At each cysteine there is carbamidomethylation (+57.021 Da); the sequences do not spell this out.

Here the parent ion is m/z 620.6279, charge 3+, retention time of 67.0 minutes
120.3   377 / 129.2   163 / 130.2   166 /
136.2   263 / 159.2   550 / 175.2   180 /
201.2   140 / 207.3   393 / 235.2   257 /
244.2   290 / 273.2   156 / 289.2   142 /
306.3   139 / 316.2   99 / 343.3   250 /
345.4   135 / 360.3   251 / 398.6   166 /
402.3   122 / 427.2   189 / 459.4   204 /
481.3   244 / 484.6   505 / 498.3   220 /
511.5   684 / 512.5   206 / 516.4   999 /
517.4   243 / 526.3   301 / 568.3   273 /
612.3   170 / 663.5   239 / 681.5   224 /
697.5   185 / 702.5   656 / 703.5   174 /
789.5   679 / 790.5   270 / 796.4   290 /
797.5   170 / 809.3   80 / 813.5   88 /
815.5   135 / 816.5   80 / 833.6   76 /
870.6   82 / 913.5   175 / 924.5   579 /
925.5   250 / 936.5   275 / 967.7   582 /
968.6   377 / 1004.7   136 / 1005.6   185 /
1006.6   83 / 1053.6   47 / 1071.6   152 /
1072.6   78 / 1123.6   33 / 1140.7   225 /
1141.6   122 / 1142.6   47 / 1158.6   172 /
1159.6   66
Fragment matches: 175.2 = y1 | 289.2 = y2 | 360.3 = y3 | 459.4 = y4 | 516.4 = y5 | 702.5 = y6 | 789.5 = y7 | 936.5 = y8 | 481.3 = b4 | 568.3 = b5 | 796.4 = b7 | 924.5 = b8 | 1071.6 = b9 | 1158.6 = b10 | 498.3 = y5-H2O | 1053.6 = b9-H2O | 681.5 = b6 or y12-H2O++ | 120.3 = F immonium | 159.2 = W immonium | 517.4 = y5 M+1 | 703.5 = y6 M+1 | 790.5 = y7 M+1 | 797.5 = b7 M+1 | 925.5 = b8 M+1 | 1072.6 = b9 M+1 | 1159.6 = b10 M+1
ID: (+42.01)-HETASIDQFSWGVANR, probability 25% / other, probability 75%
Precursor neutral mass: 1858.862 Da

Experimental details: Species: Arabidopsis thaliana. Sample conditions: material: seedlings; time: 10 days old. Enzymatic digestion was performed using trypsin. For these measurements the instrument was Orbitrap Fusion. Expect fragment mass errors of up to 0.5 m/z.